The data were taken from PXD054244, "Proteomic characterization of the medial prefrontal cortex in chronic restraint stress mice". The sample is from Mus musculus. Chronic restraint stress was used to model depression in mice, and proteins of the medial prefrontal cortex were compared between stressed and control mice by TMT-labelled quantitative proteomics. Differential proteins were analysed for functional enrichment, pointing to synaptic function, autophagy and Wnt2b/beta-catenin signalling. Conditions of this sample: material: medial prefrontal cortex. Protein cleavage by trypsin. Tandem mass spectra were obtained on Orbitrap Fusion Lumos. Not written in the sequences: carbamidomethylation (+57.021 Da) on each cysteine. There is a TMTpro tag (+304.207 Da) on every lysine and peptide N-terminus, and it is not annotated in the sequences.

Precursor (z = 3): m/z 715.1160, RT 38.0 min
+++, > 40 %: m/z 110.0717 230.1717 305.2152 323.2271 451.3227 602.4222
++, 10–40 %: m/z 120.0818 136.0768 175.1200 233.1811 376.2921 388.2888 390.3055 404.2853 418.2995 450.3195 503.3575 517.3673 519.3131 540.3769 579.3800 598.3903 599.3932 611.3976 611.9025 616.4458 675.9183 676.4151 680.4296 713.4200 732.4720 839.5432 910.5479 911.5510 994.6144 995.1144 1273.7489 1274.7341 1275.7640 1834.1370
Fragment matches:
451.3227 → y1 +K
579.3800 → y2 +Q
680.4296 → y3 +T
418.2995 → b1 +L
611.3976 → b6²⁺
675.9183 → b7²⁺ +E
390.3055 → a1
305.2152 → whole tag
611.9025 → b6²⁺ 13C
676.4151 → b7²⁺ 13C
Hits:
#1 LKGSINELTQK [high]
Mods: only the fixed ones | Formula: C77[13C]21H170N18[15N]6O27 | Precursor mass error: +3.2 ppm | Backbone bonds with an ion: 6 of 10 | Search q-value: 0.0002 | Protein: Early endosome antigen 1 (Eea1, Q8BL66) | Position in protein: 293-303 | Taxon: Mus musculus | Measured neutral mass: 2142.326 Da | Residues the ladder does not order: K2-N6